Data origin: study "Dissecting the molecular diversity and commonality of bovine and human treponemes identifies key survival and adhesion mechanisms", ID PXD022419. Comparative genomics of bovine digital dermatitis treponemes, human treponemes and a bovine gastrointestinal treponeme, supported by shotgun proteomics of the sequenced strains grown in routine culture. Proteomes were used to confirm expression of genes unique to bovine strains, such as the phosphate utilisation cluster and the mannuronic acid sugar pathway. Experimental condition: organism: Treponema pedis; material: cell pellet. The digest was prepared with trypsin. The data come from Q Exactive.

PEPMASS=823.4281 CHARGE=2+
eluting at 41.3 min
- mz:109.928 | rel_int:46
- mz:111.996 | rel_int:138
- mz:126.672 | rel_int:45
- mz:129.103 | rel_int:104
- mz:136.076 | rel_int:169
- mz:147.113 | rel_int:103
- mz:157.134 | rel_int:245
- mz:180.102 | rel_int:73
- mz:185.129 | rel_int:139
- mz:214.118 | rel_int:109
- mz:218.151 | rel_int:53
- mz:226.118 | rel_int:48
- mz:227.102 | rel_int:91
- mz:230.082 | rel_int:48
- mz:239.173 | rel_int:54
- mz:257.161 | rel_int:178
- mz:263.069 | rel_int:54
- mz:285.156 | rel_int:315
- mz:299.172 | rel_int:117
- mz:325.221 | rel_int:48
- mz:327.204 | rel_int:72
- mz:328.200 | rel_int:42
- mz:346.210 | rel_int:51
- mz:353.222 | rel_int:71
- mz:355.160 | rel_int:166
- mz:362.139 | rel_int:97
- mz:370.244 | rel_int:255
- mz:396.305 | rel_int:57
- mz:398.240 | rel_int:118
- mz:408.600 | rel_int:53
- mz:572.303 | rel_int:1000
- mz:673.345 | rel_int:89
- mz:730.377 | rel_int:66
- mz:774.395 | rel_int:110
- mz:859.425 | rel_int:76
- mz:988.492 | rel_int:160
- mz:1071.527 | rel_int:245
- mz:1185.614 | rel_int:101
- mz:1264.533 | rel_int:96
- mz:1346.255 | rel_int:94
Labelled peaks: 147.113 -> y1 +K; 218.151 -> y2 +A; 346.210 -> y3 +Q; 572.303 -> y5 +PE; 673.345 -> y6 +T; 774.395 -> y7 +T; 988.492 -> y9 +DV; 185.129 -> b2 +LA; 299.172 -> b4 +GG; 398.240 -> b5 +V; 129.103 -> y1-18; 328.200 -> y3-18; 1071.527 -> y10-64; 157.134 -> a2; 370.244 -> a5; 214.118 -> int GGV; 227.102 -> int PE; 263.069 -> int M(ox)D; 285.156 -> int AGGV; 327.204 -> int GGVI; 355.160 -> int PEQ; 362.139 -> int M(ox)DV
Peptide: LAGGVIM(ox)DVTTPEQAK - 0.99
Modified residues: oxidation on M7
Chemical formula: C70H120N18O25S
Calculated monoisotopic mass: 1644.8393 Da
Precursor error: +1.4 ppm
Matched intensity: 72%
Bond coverage: 10 of 15
Precursor neutral mass: 1644.842 Da